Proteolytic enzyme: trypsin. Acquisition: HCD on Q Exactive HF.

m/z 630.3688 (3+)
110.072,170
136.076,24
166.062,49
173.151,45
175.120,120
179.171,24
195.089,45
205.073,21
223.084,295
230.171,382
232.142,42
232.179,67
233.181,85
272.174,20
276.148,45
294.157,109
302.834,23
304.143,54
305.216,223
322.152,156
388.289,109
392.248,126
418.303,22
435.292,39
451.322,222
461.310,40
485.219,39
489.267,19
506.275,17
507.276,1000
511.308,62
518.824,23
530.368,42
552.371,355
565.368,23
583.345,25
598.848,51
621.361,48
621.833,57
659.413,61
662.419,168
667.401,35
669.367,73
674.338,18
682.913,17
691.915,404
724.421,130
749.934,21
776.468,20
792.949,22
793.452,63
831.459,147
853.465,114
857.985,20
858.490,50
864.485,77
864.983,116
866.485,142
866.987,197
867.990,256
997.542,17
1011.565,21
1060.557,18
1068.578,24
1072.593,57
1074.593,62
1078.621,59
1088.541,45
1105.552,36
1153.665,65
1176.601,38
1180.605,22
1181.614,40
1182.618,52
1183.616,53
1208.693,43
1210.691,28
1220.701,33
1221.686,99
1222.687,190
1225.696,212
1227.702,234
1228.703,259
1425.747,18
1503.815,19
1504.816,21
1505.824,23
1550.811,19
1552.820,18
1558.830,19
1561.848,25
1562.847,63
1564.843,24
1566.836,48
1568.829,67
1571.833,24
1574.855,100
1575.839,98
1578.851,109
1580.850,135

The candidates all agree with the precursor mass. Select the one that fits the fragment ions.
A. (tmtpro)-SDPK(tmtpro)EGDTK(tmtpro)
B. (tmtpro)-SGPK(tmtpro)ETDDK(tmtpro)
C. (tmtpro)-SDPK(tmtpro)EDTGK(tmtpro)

A
The counts of b and y ions that match are 12 for A, 3 for B and 8 for C.

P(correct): 0.99
Explained peaks: 507.276 [b2]; 691.915 [y7^2]; 552.371 [y2]; 305.216 [intact tag]; 451.322 [y1]; 1222.687 [b6]; 831.459 [int. PK(tmtpro)EGD]; 724.421 [y4]; 392.248 [b1]; 853.465 [y5]; 669.367 [b7^2]; 659.413 [int. PK(tmtpro)E]; 667.401 [y3]; 583.345 [b5^2]; 518.824 [b4^2]; 489.267 [b2-H2O]; 682.913 [y7-H2O^2]